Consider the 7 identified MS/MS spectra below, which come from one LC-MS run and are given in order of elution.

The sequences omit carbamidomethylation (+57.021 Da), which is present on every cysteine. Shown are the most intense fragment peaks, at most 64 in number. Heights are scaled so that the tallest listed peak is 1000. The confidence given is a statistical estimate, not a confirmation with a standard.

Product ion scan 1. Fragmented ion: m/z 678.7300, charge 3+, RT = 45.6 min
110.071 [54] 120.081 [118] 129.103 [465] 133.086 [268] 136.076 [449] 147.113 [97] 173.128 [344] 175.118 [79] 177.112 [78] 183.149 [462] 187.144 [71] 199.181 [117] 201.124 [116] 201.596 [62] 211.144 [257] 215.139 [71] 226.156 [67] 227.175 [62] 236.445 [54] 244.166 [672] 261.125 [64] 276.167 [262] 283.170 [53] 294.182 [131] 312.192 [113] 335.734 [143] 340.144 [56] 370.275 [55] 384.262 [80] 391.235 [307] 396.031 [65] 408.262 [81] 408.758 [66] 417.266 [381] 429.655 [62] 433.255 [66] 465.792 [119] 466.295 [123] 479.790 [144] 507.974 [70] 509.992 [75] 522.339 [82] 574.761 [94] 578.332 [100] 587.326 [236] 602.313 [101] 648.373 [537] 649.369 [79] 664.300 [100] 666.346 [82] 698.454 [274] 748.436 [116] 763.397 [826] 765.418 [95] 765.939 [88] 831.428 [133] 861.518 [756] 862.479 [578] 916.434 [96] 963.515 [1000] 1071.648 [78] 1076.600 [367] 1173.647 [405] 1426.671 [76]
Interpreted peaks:
- y1, 147.11
- y2, 244.17
- y3, 391.24
- y6, 648.37
- y7, 763.40
- y9, 963.52
- y10, 1076.60
- y11, 1173.65
- y11^2, 587.33
- b6, 698.45
- b7, 861.52
- b8^2, 479.79
- b9, 1071.65
- y1-H2O, 129.10
- y2-H2O, 226.16
- internal TV-CO, 173.13
- internal PL-CO, 183.15
- internal TI-CO, 187.14
- internal TV, 201.12
- internal PL, 211.14
- internal TI, 215.14
- internal YP, 261.13
- internal PLT-H2O, 294.18
- internal PLT, 312.19
- F immonium, 120.08
- Y immonium, 136.08
Ranked matches:
  KLKNTIYPLTVDGTVFPK | 0.99
Calculated mass: 2033.1561 Da
Protein match: Carboxylesterase 3 (CES3, Q6UWW8)
Position in protein: 306-323
Observed mass: 2033.168 Da

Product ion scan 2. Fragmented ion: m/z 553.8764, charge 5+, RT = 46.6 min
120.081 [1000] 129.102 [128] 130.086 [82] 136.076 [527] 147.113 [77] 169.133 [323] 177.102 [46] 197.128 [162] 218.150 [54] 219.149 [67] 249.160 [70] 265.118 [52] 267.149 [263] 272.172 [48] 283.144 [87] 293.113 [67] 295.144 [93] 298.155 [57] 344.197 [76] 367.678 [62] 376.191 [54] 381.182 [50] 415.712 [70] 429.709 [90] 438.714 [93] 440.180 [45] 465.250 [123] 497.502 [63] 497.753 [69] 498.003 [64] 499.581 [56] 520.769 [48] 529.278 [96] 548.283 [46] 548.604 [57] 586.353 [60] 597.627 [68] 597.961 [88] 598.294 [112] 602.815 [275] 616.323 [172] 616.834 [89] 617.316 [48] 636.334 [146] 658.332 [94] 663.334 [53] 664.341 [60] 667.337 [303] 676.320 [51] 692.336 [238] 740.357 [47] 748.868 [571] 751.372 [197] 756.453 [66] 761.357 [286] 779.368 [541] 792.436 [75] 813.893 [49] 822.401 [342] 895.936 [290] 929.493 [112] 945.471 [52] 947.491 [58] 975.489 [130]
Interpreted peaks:
- y1, 147.11
- y2, 218.15
- y6, 636.33
- y7, 792.44
- y8, 929.49
- y8^2, 465.25
- y9^2, 529.28
- y10^2, 602.82
- y11^2, 667.34
- y12^2, 748.87
- y12^3, 499.58
- y13^2, 822.40
- y13^3, 548.60
- y14^2, 895.94
- y14^3, 597.63
- y15^2, 945.47
- b4, 548.28
- b6, 692.34
- b7, 779.37
- b8^2, 438.71
- b9, 975.49
- y1-H2O, 129.10
- y1-NH3, 130.09
- y9-NH3^2, 520.77
- y11-H2O^2, 658.33
- y12-NH3^2, 740.36
- y13-NH3^2, 813.89
- b7-H2O, 761.36
- b7-H2O^2, 381.18
- b8-H2O^2, 429.71
- a2, 249.16
- a6, 664.34
- a7, 751.37
- a9, 947.49
- internal PV-CO, 169.13
- internal PV, 197.13
- internal YE-CO, 265.12
- internal FF-CO, 267.15
- internal YE, 293.11
- internal FF, 295.14
- internal PVF, 344.20
- internal FYE, 440.18
- F immonium, 120.08
- Y immonium, 136.08
- y14^3 13C, 597.96
- y14^3 13C2, 598.29
Ranked matches:
  YLRDSGSPVFFYEFQHRPSSFAK | 0.99
Calculated mass: 2764.3398 Da
Protein match: Carboxylesterase 3 (CES3, Q6UWW8)
Position in protein: 428-450
Observed mass: 2764.346 Da

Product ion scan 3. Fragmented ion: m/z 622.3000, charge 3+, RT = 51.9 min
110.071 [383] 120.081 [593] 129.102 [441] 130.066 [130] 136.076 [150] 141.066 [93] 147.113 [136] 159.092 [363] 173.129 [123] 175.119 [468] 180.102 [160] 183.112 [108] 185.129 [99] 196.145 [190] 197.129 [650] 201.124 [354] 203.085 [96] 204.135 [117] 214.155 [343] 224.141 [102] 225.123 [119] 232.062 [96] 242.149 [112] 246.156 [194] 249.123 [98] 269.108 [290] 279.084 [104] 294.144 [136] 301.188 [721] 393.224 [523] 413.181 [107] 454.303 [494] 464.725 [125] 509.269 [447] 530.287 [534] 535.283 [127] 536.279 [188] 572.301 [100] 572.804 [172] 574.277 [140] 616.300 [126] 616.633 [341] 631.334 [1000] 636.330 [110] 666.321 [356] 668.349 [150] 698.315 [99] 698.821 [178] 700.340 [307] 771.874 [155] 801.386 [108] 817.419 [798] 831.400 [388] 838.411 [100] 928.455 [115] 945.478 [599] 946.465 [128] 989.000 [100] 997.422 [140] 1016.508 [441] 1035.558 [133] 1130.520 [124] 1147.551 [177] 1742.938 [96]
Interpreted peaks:
- y1, 175.12
- y2, 246.16
- y3, 393.22
- y4, 530.29
- y5, 631.33
- y6, 817.42
- y7, 945.48
- y8, 1016.51
- y9, 1147.55
- y9^2, 574.28
- y7-NH3, 928.46
- y7-NH3^2, 464.73
- y9-NH3, 1130.52
- y14-NH3^2, 838.41
- b2-NH3, 269.11
- b6-H2O, 700.34
- parent-H2O^3, 616.30
- parent-NH3^3, 616.63
- internal LS-CO, 173.13
- internal LS-H2O, 183.11
- internal LS, 201.12
- internal MA, 203.09
- H immonium, 110.07
- F immonium, 120.08
- W immonium, 159.09
Ranked matches:
  (+43.01)-Q(+0.98)LSLTMMAQWTHFAR | 0.95
Calculated mass: 1863.8760 Da
Protein match: Carboxylesterase 3 (CES3, Q6UWW8)
Position in protein: 491-505
Observed mass: 1863.878 Da

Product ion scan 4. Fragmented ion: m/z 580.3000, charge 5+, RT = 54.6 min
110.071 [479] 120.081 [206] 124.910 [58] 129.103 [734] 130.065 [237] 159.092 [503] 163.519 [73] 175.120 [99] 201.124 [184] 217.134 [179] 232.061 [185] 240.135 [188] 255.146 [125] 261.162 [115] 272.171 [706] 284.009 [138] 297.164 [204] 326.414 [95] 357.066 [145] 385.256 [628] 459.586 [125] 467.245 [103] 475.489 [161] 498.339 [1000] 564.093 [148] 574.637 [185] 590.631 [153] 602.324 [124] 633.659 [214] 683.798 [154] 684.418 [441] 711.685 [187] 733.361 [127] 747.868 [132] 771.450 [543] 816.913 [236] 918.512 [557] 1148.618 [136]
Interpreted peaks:
- y1, 175.12
- y2, 272.17
- y3, 385.26
- y4, 498.34
- y5, 684.42
- y6, 771.45
- y7, 918.51
- y2-NH3, 255.15
- b2-H2O, 240.14
- H immonium, 110.07
- F immonium, 120.08
- W immonium, 159.09
Ranked matches:
  EKPFHSVPFLM(+15.99)GVNNHEFSWLIPR | 0.90
Calculated mass: 2896.4483 Da
Protein match: Carboxylesterase 3 (CES3, Q6UWW8)
Position in protein: 331-354
Observed mass: 2896.464 Da

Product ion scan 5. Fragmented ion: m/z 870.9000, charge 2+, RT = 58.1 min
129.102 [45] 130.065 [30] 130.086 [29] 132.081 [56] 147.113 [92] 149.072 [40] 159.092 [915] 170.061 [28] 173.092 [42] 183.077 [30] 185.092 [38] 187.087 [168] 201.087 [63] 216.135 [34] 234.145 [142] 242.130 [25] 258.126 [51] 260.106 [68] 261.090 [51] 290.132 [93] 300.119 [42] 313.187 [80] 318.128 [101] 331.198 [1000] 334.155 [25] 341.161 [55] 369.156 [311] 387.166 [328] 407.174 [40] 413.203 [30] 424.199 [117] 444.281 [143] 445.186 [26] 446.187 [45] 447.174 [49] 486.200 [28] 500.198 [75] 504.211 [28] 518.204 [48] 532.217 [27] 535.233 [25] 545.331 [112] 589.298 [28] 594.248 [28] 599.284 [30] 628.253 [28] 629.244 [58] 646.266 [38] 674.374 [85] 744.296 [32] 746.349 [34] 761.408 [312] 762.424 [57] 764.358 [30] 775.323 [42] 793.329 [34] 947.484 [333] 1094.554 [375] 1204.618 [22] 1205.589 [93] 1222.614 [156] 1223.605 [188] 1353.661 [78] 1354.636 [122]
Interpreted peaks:
- y1, 147.11
- y2, 234.15
- y3, 331.20
- y4, 444.28
- y5, 545.33
- y6, 674.37
- y7, 761.41
- y8, 947.48
- y9, 1094.55
- y10, 1222.61
- y11, 1353.66
- b2, 201.09
- b3, 387.17
- b4, 518.20
- b5, 646.27
- b6, 793.33
- y1-H2O, 129.10
- y1-NH3, 130.09
- y2-H2O, 216.14
- y3-H2O, 313.19
- y10-NH3, 1205.59
- b2-H2O, 183.08
- b3-H2O, 369.16
- b4-H2O, 500.20
- b5-H2O, 628.25
- b5-NH3, 629.24
- b6-H2O, 775.32
- a2, 173.09
- internal PS, 185.09
- internal AW, 258.13
- internal MQ, 260.11
- internal WM-CO, 290.13
- internal WM, 318.13
- internal FW, 334.16
- internal MQF, 407.17
- internal WMQ, 446.19
- internal WSET, 504.21
- W immonium, 159.09
Ranked matches:
  EAWMQFWSETLPSK with an M+1 precursor | 0.90
Calculated mass: 1738.8025 Da
Protein match: Carboxylesterase 3 (CES3, Q6UWW8)
Position in protein: 541-554
Observed mass: 1739.785 Da (M+1 peak)

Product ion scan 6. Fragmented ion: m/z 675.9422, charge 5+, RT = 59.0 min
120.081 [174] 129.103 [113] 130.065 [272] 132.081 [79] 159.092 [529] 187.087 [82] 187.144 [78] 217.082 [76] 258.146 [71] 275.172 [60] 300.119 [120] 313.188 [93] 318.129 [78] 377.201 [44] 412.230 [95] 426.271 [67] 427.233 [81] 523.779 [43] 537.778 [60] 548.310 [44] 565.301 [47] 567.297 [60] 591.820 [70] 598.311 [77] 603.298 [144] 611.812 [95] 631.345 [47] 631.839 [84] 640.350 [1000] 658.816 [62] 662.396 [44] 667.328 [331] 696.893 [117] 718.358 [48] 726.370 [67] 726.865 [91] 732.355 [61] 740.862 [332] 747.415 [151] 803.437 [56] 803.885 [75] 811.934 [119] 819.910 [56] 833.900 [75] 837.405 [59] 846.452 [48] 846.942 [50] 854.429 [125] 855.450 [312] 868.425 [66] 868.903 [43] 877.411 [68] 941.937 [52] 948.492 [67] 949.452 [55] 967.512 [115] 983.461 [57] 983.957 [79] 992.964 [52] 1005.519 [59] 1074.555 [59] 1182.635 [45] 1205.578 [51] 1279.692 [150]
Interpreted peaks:
- y2, 275.17
- y3, 412.23
- y4, 598.31
- y5, 726.37
- y6, 854.43
- y7, 967.51
- y8^2, 548.31
- y9, 1182.64
- y9^2, 591.82
- y10, 1279.69
- y10^2, 640.35
- y10^3, 427.23
- y11^2, 696.89
- y12^2, 747.42
- y13^2, 811.93
- y14^2, 855.45
- y15^2, 948.49
- b9, 1074.56
- b9^2, 537.78
- b10, 1205.58
- b10^2, 603.30
- b11^2, 667.33
- b12^2, 740.86
- b13^2, 833.90
- b14^2, 877.41
- b15^2, 941.94
- y1-H2O, 129.10
- y2-NH3, 258.15
- y6-NH3, 837.41
- y10-H2O^2, 631.35
- y10-NH3^2, 631.84
- y14-H2O^2, 846.45
- y14-NH3^2, 846.94
- b11-NH3^2, 658.82
- b12-NH3^2, 732.36
- b14-NH3^2, 868.90
- b16-H2O^2, 983.46
- b16-NH3^2, 983.96
- internal SE, 217.08
- internal PSK, 313.19
- internal WM, 318.13
- internal LPSK, 426.27
- F immonium, 120.08
- W immonium, 159.09
Ranked matches:
  AGQKFREAWMQFWSETLPSKIQQWHQK | 0.99
Calculated mass: 3374.6771 Da
Protein match: Carboxylesterase 3 (CES3, Q6UWW8)
Position in protein: 535-561
Observed mass: 3374.675 Da

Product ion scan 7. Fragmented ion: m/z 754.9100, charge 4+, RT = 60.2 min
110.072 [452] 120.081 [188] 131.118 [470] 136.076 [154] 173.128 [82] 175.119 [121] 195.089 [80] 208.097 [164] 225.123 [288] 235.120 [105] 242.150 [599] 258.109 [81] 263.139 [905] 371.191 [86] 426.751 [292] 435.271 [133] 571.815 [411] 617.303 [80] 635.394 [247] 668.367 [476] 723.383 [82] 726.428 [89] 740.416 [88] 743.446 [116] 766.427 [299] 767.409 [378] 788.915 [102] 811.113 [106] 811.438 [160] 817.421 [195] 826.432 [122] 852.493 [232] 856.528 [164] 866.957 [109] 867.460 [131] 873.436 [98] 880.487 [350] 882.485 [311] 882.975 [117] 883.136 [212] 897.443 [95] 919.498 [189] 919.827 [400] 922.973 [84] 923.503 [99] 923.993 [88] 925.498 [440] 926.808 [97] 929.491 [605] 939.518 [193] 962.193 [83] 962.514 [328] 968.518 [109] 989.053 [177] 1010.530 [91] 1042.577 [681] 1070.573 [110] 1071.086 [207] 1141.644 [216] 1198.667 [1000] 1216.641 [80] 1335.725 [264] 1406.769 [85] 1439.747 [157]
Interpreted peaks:
- y1, 175.12
- y3, 435.27
- y5, 635.39
- y6, 766.43
- y7, 929.49
- y8, 1042.58
- y9, 1141.64
- y10, 1198.67
- y11, 1335.73
- y11^2, 668.37
- y12, 1406.77
- y15^2, 826.43
- y16^2, 882.98
- y17^2, 939.52
- y18^2, 989.05
- y24^3, 882.49
- y25^3, 925.50
- b2, 242.15
- b3, 371.19
- y15-H2O^2, 817.42
- b2-NH3, 225.12
- internal HG, 195.09
- internal PH, 235.12
- internal QE, 258.11
- internal YV, 263.14
- H immonium, 110.07
- F immonium, 120.08
- Y immonium, 136.08
Ranked matches:
  LQETLGPHYVLLSSAAHGVLYMSLFIR with an M+1 precursor | 0.90
Calculated mass: 3014.6052 Da
Protein match: Phosphatidylinositol polyphosphate 5-phosphatase type IV (INPP5E, Q9NRR6)
Position in protein: 352-378
Observed mass: 3015.611 Da (M+1 peak)

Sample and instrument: The sample originates from Homo sapiens. Protease: trypsin. Fragmentation | HCD.